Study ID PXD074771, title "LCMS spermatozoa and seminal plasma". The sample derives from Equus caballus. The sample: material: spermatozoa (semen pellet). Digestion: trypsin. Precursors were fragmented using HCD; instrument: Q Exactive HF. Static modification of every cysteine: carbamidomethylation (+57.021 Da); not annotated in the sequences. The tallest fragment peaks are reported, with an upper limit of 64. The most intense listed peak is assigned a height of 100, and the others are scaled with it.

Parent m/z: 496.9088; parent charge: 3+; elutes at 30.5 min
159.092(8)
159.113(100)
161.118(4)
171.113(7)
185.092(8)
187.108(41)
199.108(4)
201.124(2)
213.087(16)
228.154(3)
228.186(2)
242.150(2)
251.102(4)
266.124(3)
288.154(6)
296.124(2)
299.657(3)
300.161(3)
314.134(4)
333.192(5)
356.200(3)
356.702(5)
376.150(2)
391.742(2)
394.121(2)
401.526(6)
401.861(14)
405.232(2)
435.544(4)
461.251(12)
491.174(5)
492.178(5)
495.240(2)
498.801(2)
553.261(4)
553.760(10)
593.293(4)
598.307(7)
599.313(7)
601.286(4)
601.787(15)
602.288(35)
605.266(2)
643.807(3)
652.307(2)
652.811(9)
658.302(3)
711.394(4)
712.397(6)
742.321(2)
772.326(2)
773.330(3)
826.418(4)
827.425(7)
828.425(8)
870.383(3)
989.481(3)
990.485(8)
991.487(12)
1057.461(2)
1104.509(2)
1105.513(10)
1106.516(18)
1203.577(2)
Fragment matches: 333.192: y2 +WK | 461.251: y4 +GA | 598.307: y5 +H | 299.657: y5^2+ | 711.394: y6 +L | 356.200: y6^2+ | 826.418: y7 +D | 989.481: y8 +Y | 495.240: y8^2+ | 1104.509: y9 +D | 601.286: y10^2+ +P | 187.108: b2 +SV | 288.154: b3 +T | 159.113: a2 | 171.113: internal TP-CO | 185.092: internal PD-CO | 199.108: internal TP | 201.124: internal VT | 213.087: internal PD | 266.124: internal HGA | 296.124: internal TPD-H2O | 314.134: internal TPD | 376.150: internal PDY | 394.121: internal DYD | 491.174: internal PDYD | 159.092: W immonium
ID: SVTPDYDLHGAWK (99%)
Modified residues: none
Elemental formula: C68H97N17O21
Theoretical neutral mass: 1487.7045 Da
Intensity explained: 52%
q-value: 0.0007
Source protein: Fibronectin type-II domain-containing protein (LOC100070087, A0A3Q2HNU3)
Position in protein: 116-128
Organism: Equus caballus
Measured neutral mass: 1487.705 Da
Peptide ends: one end was not made by the enzyme
Residues the ladder does not order: S1-V2, G10-A11, W12-K13